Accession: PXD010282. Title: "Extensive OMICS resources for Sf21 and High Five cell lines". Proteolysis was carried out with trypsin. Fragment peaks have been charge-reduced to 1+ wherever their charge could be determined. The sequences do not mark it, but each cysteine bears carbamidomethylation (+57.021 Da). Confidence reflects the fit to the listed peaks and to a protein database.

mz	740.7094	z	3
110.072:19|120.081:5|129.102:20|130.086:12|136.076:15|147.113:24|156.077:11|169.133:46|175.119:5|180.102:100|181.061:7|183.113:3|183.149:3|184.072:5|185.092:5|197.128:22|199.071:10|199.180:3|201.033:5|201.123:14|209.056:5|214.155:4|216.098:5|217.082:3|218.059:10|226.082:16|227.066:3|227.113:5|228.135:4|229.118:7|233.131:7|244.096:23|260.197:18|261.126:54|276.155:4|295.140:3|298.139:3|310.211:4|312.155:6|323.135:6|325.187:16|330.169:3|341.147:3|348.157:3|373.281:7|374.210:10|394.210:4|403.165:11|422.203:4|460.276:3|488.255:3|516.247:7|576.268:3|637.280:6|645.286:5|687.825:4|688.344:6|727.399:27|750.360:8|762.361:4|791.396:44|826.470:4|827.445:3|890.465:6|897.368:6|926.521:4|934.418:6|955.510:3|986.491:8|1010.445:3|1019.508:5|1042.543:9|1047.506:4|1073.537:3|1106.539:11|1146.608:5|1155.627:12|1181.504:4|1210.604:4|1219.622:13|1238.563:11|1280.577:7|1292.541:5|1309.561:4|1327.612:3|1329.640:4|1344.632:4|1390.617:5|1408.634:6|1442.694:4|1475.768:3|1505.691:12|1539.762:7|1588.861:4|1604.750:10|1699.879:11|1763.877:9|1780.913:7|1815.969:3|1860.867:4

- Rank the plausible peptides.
  ENPVQLDTLHM[Oxidation]GHEMVIIK (95%)

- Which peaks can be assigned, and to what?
  110.072 -> imm(H), 129.102 -> y1-18, 130.086 -> y1-17, 147.113 -> y1, 216.098 -> a2, 226.082 -> b2-18, 227.066 -> b2-17, 244.096 -> b2, 260.197 -> y2, 323.135 -> b3-18, 341.147 -> b3, 373.281 -> y3, 422.203 -> b4-18, 926.521 -> y8, 1073.537 -> y9, 1146.608 -> y10-64, 1210.604 -> y10, 1475.768 -> y13-64, 1539.762 -> y13, 1588.861 -> y14-64, 1763.877 -> y15-17, 1780.913 -> y15, 1815.969 -> y16-64

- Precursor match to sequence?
  Taking 740.7099 as the calculated m/z, the error equals -0.7 ppm.

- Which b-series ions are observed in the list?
  b2 and b3.